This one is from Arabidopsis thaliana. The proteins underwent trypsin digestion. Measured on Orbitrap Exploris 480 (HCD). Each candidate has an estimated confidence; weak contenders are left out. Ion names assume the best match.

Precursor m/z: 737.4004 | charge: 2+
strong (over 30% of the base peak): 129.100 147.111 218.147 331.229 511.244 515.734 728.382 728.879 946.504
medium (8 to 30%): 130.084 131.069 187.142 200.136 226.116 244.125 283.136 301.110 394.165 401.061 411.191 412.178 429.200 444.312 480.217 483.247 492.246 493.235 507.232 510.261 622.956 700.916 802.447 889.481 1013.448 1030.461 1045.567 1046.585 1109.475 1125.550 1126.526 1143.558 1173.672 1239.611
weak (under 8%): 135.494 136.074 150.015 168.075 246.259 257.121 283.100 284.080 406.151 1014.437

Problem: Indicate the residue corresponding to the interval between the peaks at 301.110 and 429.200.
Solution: A residue mass of 128.095, that of lysine (K), matches the observed gap of 128.090.

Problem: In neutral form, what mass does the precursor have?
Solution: (m/z − 1.00728) × 2 = 1472.786 Da.

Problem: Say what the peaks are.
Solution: 147.11 [y1+]; 218.15 [y2+]; 331.23 [y3+]; 444.31 [y4+]; 802.45 [y8+]; 889.48 [y9+]; 946.50 [y10+]; 1045.57 [y11+]; 1173.67 [y12+]; 301.11 [b3+]; 429.20 [b4+]; 480.22 [b10++]; 1030.46 [b11+]; 515.73 [b11++]; 1143.56 [b12+]; 129.10 [y1-H2O+]; 130.08 [y1-NH3+]; 200.14 [y2-H2O+]; 168.08 [b2-H2O+]; 283.10 [b3-H2O+]; 284.08 [b3-NH3+]; 411.19 [b4-H2O+]; 412.18 [b4-NH3+]; 510.26 [b5-H2O+]; 511.24 [b5-NH3+]; 1013.45 [b11-NH3+]; 507.23 [b11-NH3++]; 1125.55 [b12-H2O+]; 1126.53 [b12-NH3+]; 1239.61 [b13-NH3+]; 728.38 [precursor-H2O++]; 728.88 [precursor-NH3++]; 244.13 [internal DK]

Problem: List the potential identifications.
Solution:
* QGDKVGSSEAALLAK, 99%

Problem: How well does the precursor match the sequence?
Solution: The error is +1.9 ppm, given a calculated m/z of 737.3990.

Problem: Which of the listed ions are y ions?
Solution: y1, y2, y3, y4, y8, y9, y10, y11 and y12.

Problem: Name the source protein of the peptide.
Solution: Large ribosomal subunit protein uL10y (RPP0B, Q42112), residues 165 to 179 (shared; other genes: 4).

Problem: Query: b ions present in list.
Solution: b3, b4, b10, b11 and b12.